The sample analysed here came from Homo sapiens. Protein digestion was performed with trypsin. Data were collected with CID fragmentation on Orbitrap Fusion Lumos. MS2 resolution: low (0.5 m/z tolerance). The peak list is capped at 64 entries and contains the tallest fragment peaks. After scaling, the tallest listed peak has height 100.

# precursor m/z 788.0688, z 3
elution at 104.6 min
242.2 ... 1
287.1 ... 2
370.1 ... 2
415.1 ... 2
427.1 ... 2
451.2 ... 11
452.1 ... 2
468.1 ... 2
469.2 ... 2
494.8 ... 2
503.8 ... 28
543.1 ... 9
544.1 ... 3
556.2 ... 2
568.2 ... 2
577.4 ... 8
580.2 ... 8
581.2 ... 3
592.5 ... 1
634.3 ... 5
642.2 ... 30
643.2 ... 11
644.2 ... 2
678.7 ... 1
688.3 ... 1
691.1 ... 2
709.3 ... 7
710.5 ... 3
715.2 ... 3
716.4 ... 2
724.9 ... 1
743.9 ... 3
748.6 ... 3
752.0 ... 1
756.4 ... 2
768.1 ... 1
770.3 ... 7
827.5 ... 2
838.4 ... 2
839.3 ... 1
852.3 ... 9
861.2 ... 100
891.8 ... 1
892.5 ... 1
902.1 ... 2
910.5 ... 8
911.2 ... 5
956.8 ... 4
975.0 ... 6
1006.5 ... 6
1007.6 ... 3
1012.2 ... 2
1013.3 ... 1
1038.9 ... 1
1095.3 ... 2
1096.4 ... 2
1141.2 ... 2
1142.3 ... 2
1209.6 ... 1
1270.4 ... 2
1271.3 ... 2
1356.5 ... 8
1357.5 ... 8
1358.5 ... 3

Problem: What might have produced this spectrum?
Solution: [+42.0106]-MLQQVPENINFPAEEEK[+304.2071]
Probability correct: 0.99

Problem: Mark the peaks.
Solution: 415.1 b3, 451.2 y1, 452.1 y1 M+1, 503.8 y6^2, 543.1 b4, 544.1 b4 M+1, 577.4 y7^2, 580.2 y2, 581.2 y2 M+1, 634.3 y8^2, 642.2 b5, 643.2 b5 M+1, 709.3 y3, 838.4 y4, 839.3 y4 M+1, 852.3 y12-17^2 or y12-18^2, 861.2 y12^2, 910.5 y13^2, 1006.5 y6, 1007.6 y6 M+1, 1356.5 b11, 1357.5 b11 M+1

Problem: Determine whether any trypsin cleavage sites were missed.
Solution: There are none.